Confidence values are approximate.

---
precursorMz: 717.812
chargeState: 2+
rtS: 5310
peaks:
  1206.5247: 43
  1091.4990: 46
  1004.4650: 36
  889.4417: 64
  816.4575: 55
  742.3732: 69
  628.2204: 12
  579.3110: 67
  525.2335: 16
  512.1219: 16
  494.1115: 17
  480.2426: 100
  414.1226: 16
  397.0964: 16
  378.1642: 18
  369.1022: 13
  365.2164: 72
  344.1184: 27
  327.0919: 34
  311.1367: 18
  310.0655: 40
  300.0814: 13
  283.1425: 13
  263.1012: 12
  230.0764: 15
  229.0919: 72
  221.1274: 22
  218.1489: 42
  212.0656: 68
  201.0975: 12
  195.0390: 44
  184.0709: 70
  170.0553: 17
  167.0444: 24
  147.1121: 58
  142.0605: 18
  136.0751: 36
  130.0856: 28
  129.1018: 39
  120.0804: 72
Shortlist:
- NNDSDFYVDFAK - confident
Mods: none
Molecular formula: C64H87N15O23
Calculated mass: 1433.6099 Da
Precursor neutral mass: 1433.609 Da
Ions assigned: 120.0804: imm F | 129.1018: y1-H2O | 130.0856: y1-NH3 | 136.0751: imm Y | 147.1121: y1 | 201.0975: a2 | 212.0656: b2-NH3 | 218.1489: y2 | 229.0919: b2 | 230.0764: internal ND | 263.1012: internal DF | 283.1425: internal FY-CO | 311.1367: internal FY | 327.0919: b3-NH3 | 344.1184: b3 | 365.2164: y3 | 378.1642: internal YVD | 414.1226: b4-NH3 | 480.2426: y4 | 525.2335: internal DFYV | 579.3110: y5 | 742.3732: y6 | 889.4417: y7 | 1004.4650: y8 | 1091.4990: y9 | 1206.5247: y10

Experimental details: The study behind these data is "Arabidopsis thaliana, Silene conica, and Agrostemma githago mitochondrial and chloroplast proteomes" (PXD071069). Experimental condition: organism: Arabidopsis thaliana; strain: Col-0; material: purified chloroplasts from rosette leaves; time: about 9 weeks after sowing; medium: potting mix, short day (10 h light); extract: PreOmics iST lysis, S-trap tryptic digest. The digest was prepared with trypsin. These are HCD spectra acquired on Q Exactive HF.